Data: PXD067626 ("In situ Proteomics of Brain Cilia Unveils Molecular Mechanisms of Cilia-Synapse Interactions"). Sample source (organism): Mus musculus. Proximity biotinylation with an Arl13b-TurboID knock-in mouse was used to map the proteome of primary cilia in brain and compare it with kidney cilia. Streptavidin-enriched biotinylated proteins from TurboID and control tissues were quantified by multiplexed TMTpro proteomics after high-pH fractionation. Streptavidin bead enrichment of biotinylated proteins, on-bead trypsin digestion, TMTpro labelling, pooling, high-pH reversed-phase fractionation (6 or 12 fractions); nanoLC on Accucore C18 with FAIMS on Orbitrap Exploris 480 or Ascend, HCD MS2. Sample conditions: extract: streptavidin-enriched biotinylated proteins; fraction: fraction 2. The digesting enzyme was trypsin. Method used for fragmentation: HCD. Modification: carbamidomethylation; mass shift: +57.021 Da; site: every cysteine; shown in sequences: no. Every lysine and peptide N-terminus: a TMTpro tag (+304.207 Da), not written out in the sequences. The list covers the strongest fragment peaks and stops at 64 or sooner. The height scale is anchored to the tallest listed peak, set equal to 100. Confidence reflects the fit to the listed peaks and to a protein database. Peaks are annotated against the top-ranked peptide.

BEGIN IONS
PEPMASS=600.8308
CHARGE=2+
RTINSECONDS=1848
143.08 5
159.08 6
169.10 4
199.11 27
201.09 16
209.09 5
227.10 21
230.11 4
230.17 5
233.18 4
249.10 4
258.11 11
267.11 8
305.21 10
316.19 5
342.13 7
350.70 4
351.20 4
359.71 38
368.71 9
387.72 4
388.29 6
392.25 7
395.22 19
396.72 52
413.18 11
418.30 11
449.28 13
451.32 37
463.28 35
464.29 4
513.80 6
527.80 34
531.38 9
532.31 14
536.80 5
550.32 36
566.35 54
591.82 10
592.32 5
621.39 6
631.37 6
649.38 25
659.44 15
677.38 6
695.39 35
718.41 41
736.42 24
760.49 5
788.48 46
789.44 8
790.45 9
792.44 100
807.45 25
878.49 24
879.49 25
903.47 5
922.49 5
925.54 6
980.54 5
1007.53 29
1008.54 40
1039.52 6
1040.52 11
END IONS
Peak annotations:
m/z 413.18: y3 +HEQ
m/z 418.30: b1 +I
m/z 531.38: b2 +L
m/z 659.44: b3 +Q
m/z 788.48: b4 +E
m/z 925.54: b5 +H
m/z 463.28: b5++
m/z 527.80: b6++ +E
m/z 258.11: y2-H2O
m/z 760.49: a4
m/z 591.82: parent-H2O++
m/z 592.32: parent-NH3++
m/z 305.21: intact tag
Peptide call: ILQEHEQ, good, 95%
Calculated monoisotopic mass: 1199.6471 Da | Error: -0.0 ppm | Matched intensity: 19% | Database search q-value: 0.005 | Protein: Eukaryotic translation initiation factor 3 subunit A (Eif3a, P23116) | Residues: 624-630 | Organism: Mus musculus | Neutral mass: 1199.647 Da | Specificity: one end was not made by the enzyme